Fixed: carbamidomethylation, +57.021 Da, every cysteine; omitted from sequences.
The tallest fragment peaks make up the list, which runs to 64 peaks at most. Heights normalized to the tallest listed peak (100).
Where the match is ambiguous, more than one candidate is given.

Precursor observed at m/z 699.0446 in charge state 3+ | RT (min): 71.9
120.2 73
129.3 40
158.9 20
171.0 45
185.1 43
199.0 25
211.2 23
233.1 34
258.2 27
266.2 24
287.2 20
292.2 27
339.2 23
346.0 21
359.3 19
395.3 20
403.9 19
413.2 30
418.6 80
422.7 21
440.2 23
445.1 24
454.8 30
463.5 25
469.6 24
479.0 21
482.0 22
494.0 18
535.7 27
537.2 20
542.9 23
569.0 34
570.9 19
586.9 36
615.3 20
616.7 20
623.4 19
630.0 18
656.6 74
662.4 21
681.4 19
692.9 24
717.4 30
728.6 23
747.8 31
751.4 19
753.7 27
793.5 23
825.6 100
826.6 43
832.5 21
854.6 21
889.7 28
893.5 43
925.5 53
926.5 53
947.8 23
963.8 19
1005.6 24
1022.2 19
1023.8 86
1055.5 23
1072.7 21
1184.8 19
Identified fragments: 120.2 [imm. F], 258.2 [b2], 463.5 [b9²⁺], 537.2 [b10²⁺], 615.3 [y7], 656.6 [b6], 728.6 [y8], 825.6 [y9], 826.6 [y9 isotope], 854.6 [b8], 925.5 [b9], 1023.8 [y11], 1072.7 [b10]
Possible peptides:
1) TRAPDDPTAFPTPLVLAGAGK | 0.99
Modified residues: none
Chemical formula: C94H151N25O29
Monoisotopic mass: 2094.1110 Da
Error: +0.5 ppm
Bond coverage: 8 of 20
Measured neutral mass: 2094.112 Da

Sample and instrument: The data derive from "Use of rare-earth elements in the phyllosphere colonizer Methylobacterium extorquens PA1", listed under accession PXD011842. Sample origin: Methylorubrum extorquens PA1. Recorded for this sample: strain: PA1; material: bacterial cells. Proteolysis was carried out with trypsin. Acquisition details: instrument Orbitrap Fusion, fragmentation HCD. The fragment scans are low resolution (about ±0.5 m/z).